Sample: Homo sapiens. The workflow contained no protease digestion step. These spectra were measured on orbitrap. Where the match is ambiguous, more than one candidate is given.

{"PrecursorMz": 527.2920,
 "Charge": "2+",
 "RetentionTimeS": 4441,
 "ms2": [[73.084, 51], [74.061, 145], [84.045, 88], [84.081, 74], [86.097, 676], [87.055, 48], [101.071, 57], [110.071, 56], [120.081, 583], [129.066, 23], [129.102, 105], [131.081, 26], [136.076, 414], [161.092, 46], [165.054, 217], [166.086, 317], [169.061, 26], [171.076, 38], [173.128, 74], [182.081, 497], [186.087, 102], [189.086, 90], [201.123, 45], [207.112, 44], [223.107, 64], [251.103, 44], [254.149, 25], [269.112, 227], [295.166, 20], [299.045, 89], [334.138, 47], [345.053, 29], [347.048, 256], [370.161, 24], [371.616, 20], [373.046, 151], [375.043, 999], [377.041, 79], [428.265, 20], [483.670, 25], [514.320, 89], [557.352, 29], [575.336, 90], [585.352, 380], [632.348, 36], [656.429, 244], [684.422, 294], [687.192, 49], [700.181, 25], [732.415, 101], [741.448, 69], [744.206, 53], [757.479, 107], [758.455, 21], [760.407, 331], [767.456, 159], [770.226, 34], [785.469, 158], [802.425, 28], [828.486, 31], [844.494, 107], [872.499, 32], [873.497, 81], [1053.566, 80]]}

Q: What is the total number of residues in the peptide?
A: The peptide is 9 residues long.

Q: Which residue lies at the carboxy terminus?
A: Tyrosine, Y.

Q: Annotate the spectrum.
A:
* 86.10 = imm. L/I
* 182.08 = y1
* 136.08 = imm. Y
* 585.35 = b5
* 684.42 = b6
* 656.43 = a6
* 269.11 = y2
* 767.46 = b7-H2O
* 785.47 = b7
* 74.06 = imm. T
* 757.48 = a7
* 514.32 = b4
* 251.10 = y2-H2O
* 872.50 = b8
* 370.16 = y3

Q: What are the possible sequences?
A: RMIIAVTSY
Probability: 99%

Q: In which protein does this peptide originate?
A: Abnormal spindle-like microcephaly-associated protein (ASPM, Q8IZT6), residues 1382 to 1390.